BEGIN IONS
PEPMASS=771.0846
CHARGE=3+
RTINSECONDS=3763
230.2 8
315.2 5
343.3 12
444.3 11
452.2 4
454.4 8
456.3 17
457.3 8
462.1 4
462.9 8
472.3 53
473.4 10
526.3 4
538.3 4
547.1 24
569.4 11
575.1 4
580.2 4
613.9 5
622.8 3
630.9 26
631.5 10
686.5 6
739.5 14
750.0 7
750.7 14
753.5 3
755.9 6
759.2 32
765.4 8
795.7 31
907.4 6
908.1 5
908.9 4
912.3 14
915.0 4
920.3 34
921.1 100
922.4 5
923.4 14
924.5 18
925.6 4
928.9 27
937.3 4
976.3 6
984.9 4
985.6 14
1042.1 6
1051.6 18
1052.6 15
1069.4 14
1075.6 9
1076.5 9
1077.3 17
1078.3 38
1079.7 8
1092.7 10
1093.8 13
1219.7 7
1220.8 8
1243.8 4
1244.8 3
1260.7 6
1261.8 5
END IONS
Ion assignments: 315.2: a1 | 343.3: b1 | 444.3: a2 | 454.4: b2-H2O | 456.3: y4 | 472.3: b2 | 473.4: b2 isotope | 547.1: y11^2+ | 569.4: b3 | 630.9: y13^2+ | 739.5: y7-NH3 | 750.0: y15-H2O^2+ | 759.2: y15^2+ | 765.4: precursor-H2O^3+ | 920.3: y18^2+ | 923.4: b6 | 924.5: y9 | 925.6: y9 isotope | 928.9: b16^2+ | 1051.6: b7 | 1052.6: b7 isotope | 1069.4: b19^2+ | 1075.6: y11-NH3 | 1092.7: y11 | 1219.7: b9 | 1260.7: y13 | 1261.8: y13 isotope
Best match: (tmt)-IEPPEQQPAPAPASGRPPSR
Conf.: 0.99
Modified residues: a TMT 6/10/11-plex tag on the N-terminus | Calculated monoisotopic mass: 2310.2283 Da | Error: +1.6 ppm | Intensity explained: 51% | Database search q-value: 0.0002 | Taxon: Paratrimastix pyriformis | Precursor neutral mass: 2310.232 Da

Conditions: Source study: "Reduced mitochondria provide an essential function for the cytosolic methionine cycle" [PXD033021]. Sample organism: Paratrimastix pyriformis. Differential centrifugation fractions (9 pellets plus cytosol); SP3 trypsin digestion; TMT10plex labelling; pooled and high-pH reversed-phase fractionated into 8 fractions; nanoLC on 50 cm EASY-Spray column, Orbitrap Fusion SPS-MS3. Sample conditions: material: cells; tmt channels: differential centrifugation subcellular fractions (LOPIT). Digestion enzyme: trypsin. MS/MS on Orbitrap Fusion, fragmentation by CID. Fragments were measured at unit resolution, so match them within 0.5 m/z.